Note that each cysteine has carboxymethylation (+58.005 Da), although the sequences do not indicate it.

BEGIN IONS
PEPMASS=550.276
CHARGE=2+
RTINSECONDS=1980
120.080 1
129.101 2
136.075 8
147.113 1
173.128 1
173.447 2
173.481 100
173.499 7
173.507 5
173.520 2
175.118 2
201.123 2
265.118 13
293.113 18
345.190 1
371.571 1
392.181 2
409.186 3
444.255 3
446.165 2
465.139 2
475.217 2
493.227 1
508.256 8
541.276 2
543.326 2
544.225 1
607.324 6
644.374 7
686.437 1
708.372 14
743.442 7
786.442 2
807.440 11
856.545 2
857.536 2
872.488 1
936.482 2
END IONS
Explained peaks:
136.075 imm. Y
175.118 y(1)
265.118 a(2)
293.113 b(2)
345.190 y(3)-CH4SO
392.181 b(3)
409.186 y(3)
444.255 y(4)-CH4SO
475.217 b(4)-H2O
493.227 b(4)
508.256 y(4)
541.276 p-H2O++
543.326 y(5)-CH4SO
607.324 y(5)
644.374 y(6)-CH4SO
708.372 y(6)
743.442 y(7)-CH4SO
807.440 y(7)
872.488 y(8)-CH4SO
936.482 y(8)
Possible peptides:
  YEVTVVSM(ox)R, probability 99%
Modified residues: oxidation on M8 | Calculated monoisotopic mass: 1098.5379 Da | Matched intensity: 45% | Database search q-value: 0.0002 | Observed mass: 1098.537 Da | Residues whose order the peaks leave open: S7-M8

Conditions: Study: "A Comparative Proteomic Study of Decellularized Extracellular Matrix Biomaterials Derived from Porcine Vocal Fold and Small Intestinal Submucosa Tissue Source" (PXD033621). The sample was prepared from Sus scrofa. Recorded for this sample: material: small intestinal submucosa; treatment: decellularized (commercial). Digestion enzyme: trypsin. Data acquired on Orbitrap Fusion.